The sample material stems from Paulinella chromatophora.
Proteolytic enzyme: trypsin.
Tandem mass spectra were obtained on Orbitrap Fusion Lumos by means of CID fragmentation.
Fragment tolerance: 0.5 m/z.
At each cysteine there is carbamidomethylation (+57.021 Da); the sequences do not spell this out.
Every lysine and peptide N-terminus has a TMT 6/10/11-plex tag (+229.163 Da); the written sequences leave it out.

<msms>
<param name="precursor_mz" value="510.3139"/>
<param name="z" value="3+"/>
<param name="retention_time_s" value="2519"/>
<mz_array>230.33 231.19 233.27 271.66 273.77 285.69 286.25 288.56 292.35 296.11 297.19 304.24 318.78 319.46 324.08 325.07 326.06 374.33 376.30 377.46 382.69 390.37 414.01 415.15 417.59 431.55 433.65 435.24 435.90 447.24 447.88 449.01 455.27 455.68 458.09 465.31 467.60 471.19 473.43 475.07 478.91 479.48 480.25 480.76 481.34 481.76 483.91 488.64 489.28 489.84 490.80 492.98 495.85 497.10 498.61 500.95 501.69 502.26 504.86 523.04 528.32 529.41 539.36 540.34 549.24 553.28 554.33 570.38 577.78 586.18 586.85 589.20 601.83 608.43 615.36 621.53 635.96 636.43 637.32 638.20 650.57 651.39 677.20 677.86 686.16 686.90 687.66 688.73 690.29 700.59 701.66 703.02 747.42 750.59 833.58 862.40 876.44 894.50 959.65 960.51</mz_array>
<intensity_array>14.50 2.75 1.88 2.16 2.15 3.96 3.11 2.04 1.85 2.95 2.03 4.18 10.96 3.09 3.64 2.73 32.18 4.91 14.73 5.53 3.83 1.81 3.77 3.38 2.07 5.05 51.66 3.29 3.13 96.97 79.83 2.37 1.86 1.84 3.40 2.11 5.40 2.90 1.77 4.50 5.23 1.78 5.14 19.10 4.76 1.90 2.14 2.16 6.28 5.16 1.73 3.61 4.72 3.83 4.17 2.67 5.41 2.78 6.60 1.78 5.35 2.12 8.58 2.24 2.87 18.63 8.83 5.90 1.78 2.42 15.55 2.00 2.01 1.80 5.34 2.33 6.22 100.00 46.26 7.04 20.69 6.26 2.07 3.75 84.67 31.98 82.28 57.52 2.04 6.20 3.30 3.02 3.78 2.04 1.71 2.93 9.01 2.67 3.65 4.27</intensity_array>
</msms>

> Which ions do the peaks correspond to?
y1 +K (376.30), y2 +Y (539.36), y3 +P (636.43), y3++ (318.78), y6 +PPE (959.65), y6++ (480.76), b3 +AIR (570.38), b6++ +PPE (447.24), b3-NH3 (553.28), b6-NH3 (876.44), y2 13C (540.34), b3-NH3 13C (554.33), y3 13C (637.32)

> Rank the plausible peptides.
- AIRPPEPYK - very high

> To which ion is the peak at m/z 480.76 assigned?
The signal at m/z 480.76 is annotated y6++: the last 6 residues (PPEPYK), charge 2+.

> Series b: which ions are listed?
b3 and b6.

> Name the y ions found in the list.
y1, y2, y3 and y6.